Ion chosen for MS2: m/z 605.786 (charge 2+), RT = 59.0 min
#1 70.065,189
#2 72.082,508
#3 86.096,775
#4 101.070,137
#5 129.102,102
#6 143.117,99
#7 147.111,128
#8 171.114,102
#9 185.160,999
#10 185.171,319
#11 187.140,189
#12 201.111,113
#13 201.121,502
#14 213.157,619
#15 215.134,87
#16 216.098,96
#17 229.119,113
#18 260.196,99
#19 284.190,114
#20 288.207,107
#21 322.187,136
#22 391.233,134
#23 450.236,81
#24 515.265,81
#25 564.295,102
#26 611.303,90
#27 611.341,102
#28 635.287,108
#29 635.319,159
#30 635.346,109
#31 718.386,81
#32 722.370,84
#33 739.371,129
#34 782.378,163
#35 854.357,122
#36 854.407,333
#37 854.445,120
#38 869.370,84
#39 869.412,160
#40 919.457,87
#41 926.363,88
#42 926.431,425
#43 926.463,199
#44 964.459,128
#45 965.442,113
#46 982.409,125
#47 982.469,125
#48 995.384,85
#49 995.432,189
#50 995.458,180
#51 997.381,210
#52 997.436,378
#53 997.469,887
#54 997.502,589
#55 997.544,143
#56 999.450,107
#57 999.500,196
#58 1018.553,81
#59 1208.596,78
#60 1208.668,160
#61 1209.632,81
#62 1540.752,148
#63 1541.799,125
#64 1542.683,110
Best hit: DLQDQGYMLK (prob. 0.99)
Modified residues: none
Formula: C52H83N13O18S
Calculated mass: 1209.5700 Da
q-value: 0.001
Species: Limosilactobacillus reuteri
Measured neutral mass: 1209.557 Da
Residues whose order the peaks leave open: D1-L2, G6-Y7
Fragment assignments: Imm-L/I (86.10), Imm-Q (101.07), y1-H2O (129.10), y1 (147.11), a2 (201.12), b2 (229.12), y2 (260.20), y3 (391.23), y5 (611.34), y6-NH3 (722.37), y6 (739.37), y7 (854.41), y8-H2O (964.46), y8-NH3 (965.44), y8 (982.47)
Probably mixed in: VIAGSFANMTAK (2+), giving b2 (213.16), y4 (450.24), y6 (635.32), y7 (782.38), y8 (869.41), y9 (926.43), y10 (997.47)

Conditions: Cells removed by repeated centrifugation and 0.45 µm filtration; vesicles pelleted by ultracentrifugation. Pellets lysed by pressure in n-propanol/ammonium bicarbonate; pressure-cycling trypsin digestion; C18 nano-LC 180 min gradient, TripleTOF 5600 data-dependent MS/MS. The sample: organism: Lactobacillus reuteri; strain: ATCC 23272; material: cell pellet; time: 60 h growth; medium: MRS broth, anaerobic. Protease used: trypsin. Mass spectrometer used: TripleTOF 5600.